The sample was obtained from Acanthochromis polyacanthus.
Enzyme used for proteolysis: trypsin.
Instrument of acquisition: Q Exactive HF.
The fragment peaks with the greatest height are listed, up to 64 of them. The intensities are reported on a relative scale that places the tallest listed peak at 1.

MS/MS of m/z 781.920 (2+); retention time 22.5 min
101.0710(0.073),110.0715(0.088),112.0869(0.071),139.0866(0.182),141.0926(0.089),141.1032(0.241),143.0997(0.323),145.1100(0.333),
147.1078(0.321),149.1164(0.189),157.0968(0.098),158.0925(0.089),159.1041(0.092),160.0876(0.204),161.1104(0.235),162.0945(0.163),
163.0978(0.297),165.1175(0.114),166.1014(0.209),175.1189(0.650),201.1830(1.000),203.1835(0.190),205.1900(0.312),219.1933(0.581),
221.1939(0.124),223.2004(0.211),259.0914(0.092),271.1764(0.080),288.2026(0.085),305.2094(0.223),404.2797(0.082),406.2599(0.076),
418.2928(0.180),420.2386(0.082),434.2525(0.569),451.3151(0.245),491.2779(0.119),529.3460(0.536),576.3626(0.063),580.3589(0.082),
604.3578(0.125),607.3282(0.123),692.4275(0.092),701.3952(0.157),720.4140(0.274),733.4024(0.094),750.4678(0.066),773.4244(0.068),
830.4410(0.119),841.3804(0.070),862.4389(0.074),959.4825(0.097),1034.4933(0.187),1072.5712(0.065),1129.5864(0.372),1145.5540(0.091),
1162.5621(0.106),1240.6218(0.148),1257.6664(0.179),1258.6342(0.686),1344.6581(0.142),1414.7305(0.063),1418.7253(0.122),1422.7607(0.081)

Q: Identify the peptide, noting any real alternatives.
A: [iTRAQ8plex]-EGLEEGDQILR, 0.99

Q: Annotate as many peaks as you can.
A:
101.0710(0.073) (imm Q),110.0715(0.088) (?),112.0869(0.071) (imm R-NH3),139.0866(0.182) (?),141.0926(0.089) (?),141.1032(0.241) (?),143.0997(0.323) (?),145.1100(0.333) (?),
147.1078(0.321) (?),149.1164(0.189) (?),157.0968(0.098) (?),158.0925(0.089) (y1-NH3),159.1041(0.092) (?),160.0876(0.204) (?),161.1104(0.235) (?),162.0945(0.163) (?),
163.0978(0.297) (?),165.1175(0.114) (?),166.1014(0.209) (?),175.1189(0.650) (y1),201.1830(1.000) (?),203.1835(0.190) (?),205.1900(0.312) (?),219.1933(0.581) (?),
221.1939(0.124) (?),223.2004(0.211) (?),259.0914(0.092) (?),271.1764(0.080) (y2-NH3),288.2026(0.085) (y2),305.2094(0.223) (?),404.2797(0.082) (?),406.2599(0.076) (a1),
418.2928(0.180) (?),420.2386(0.082) (?),434.2525(0.569) (b1),451.3151(0.245) (?),491.2779(0.119) (b2),529.3460(0.536) (y4),576.3626(0.063) (a3),580.3589(0.082) (?),
604.3578(0.125) (b3),607.3282(0.123) (?),692.4275(0.092) (?),701.3952(0.157) (y6),720.4140(0.274) (?),733.4024(0.094) (b4),750.4678(0.066) (?),773.4244(0.068) (?),
830.4410(0.119) (y7),841.3804(0.070) (?),862.4389(0.074) (b5),959.4825(0.097) (y8),1034.4933(0.187) (b7),1072.5712(0.065) (y9),1129.5864(0.372) (y10),1145.5540(0.091) (?),
1162.5621(0.106) (b8),1240.6218(0.148) (?),1257.6664(0.179) (?),1258.6342(0.686) (?),1344.6581(0.142) (?),1414.7305(0.063) (?),1418.7253(0.122) (?),1422.7607(0.081) (?)

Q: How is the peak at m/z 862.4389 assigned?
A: That peak, m/z 862.4389, is b5: the first 5 residues (EGLEE), charge 1+.

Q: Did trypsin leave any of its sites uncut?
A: No, none.

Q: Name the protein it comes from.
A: Zona occludens protein 1 (A0A3Q1FSD5), residues 559 to 569 (shared; other genes: 8).

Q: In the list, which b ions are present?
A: b1, b2, b3, b4, b5, b7 and b8.